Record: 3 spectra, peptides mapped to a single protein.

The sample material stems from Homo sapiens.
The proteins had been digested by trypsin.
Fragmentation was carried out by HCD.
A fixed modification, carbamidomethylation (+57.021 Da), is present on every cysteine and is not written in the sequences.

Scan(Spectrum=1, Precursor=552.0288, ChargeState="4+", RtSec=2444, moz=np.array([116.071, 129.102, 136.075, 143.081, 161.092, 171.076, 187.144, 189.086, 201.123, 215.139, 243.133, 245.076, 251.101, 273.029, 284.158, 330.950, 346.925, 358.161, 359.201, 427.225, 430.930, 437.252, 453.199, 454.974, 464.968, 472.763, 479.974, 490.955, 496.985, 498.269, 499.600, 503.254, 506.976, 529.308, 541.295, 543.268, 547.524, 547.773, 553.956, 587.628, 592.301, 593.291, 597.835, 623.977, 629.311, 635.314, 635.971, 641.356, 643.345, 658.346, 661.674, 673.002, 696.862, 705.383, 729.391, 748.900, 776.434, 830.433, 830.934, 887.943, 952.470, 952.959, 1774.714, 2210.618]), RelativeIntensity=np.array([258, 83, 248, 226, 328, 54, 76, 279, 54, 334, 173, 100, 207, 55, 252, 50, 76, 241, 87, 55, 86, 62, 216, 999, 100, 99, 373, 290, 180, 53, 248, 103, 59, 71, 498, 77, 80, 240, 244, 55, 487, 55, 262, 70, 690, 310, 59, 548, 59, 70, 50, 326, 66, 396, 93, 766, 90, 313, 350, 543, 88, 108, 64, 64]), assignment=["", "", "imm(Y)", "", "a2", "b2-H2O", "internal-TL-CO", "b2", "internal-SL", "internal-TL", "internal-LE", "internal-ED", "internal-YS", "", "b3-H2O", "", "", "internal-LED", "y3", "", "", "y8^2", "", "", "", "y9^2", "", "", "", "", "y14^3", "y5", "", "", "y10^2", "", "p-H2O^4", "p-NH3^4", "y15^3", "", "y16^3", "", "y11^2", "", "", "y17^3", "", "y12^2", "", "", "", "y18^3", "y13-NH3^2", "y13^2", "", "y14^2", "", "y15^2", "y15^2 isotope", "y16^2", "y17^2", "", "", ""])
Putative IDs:
1. STLEDYSQSLHARTLSGSPR (99%)

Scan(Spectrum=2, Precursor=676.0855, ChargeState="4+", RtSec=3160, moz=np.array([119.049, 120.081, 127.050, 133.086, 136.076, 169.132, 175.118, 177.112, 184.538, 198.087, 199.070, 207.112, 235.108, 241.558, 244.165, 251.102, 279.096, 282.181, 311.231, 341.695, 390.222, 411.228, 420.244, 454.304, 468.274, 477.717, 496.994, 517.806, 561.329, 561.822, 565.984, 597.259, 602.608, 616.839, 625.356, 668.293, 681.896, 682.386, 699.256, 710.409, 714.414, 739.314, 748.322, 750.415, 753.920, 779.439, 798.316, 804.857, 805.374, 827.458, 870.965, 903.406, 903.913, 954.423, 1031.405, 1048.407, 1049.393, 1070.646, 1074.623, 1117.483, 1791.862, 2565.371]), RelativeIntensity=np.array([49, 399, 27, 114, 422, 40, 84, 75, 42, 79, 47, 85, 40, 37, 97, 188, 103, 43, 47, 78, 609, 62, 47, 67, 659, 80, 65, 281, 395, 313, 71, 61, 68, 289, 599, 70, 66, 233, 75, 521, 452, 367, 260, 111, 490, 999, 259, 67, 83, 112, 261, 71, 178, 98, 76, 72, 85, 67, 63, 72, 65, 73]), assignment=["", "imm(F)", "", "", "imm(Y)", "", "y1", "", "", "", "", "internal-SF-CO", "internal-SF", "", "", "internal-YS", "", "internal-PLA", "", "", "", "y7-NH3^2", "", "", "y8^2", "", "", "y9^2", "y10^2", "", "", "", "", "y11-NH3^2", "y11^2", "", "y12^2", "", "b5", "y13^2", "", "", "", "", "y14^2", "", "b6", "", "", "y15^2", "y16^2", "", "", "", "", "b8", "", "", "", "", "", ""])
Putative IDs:
1. WHDMEVYSFSGLQSVPPLAPERR (99%)

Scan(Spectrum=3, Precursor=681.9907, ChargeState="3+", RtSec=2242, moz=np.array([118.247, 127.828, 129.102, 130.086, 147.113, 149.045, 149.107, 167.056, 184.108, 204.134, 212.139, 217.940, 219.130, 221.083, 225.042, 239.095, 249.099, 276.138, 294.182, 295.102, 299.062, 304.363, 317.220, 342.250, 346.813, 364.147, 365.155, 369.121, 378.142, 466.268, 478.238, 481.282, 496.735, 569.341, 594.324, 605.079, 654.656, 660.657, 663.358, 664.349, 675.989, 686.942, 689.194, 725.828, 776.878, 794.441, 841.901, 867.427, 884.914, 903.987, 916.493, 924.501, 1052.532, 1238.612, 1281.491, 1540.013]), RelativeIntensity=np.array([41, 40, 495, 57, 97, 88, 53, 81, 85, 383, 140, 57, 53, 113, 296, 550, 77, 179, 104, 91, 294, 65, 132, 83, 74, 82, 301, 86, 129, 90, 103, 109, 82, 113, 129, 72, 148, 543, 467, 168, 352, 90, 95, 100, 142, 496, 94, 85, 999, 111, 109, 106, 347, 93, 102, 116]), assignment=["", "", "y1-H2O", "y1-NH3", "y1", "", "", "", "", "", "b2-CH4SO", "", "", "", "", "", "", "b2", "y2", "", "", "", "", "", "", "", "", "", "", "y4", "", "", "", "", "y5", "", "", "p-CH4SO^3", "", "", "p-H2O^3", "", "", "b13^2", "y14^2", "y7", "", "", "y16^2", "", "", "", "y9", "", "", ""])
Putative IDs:
1. M[Oxidation]KSEAKDGEEESLQTAFK (99%)

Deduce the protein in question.
Oxidative stress-responsive serine-rich protein 1 (OSER1, Q9NX31).

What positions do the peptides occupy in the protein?
MKSEAKDGEEESLQTAFK (1-18), WHDMEVYSFSGLQSVPPLAPERR (209-231), STLEDYSQSLHARTLSGSPR (232-251).

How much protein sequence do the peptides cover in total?
The coverage comes to 61 of 292 residues, or 21%.